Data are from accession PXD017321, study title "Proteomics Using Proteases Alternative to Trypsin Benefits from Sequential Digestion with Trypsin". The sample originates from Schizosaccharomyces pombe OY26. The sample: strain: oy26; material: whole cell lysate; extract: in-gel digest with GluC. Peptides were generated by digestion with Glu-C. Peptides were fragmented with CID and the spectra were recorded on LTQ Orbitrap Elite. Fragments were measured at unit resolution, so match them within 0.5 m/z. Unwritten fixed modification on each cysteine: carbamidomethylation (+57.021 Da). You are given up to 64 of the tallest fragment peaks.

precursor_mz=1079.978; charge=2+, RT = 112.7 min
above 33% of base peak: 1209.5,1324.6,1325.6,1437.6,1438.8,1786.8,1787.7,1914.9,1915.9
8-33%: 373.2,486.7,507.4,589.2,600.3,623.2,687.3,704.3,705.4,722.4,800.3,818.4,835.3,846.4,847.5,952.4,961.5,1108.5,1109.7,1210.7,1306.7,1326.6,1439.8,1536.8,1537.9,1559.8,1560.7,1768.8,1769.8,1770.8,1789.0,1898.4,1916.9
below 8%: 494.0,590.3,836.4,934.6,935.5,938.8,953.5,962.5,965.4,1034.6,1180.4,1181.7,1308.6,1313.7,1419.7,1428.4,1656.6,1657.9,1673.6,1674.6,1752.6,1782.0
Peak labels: 373.2 -> y(3) +KPE; 600.3 -> y(5) +NL; 846.4 -> y(7) +DM; 961.5 -> y(8) +D; 1108.5 -> y(9) +F; 1209.5 -> y(10) +T; 1324.6 -> y(11) +D; 1437.6 -> y(12) +I; 1536.8 -> y(13) +V; 623.2 -> b(5); 722.4 -> b(6) +V; 835.3 -> b(7) +I; 1313.7 -> b(11); 1428.4 -> b(12) +D; 1673.6 -> b(14) +MN; 1786.8 -> b(15) +L; 1914.9 -> b(16) +K; 1306.7 -> y(11)-H2O; 1419.7 -> y(12)-H2O; 704.3 -> b(6)-H2O; 705.4 -> b(6)-NH3; 818.4 -> b(7)-NH3; 1034.6 -> b(9)-NH3; 1180.4 -> b(10)-H2O; 1656.6 -> b(14)-NH3; 1768.8 -> b(15)-H2O; 836.4 -> b(7) isotope; 847.5 -> y(7) isotope; 962.5 -> y(8) isotope; 1109.7 -> y(9) isotope; 1210.7 -> y(10) isotope; 1325.6 -> y(11) isotope; 1438.8 -> y(12) isotope; 1674.6 -> b(14) isotope; 1787.7 -> b(15) isotope; 1915.9 -> b(16) isotope
Leading candidate: TNYDEVIDTFDDMNLKPE 99%
Theoretical neutral mass: 2157.9412 Da; Explained intensity: 75%; Backbone bonds with an ion: 12 of 17; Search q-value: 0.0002; Protein: ATP-dependent RNA helicase eIF4A (tif1, P47943)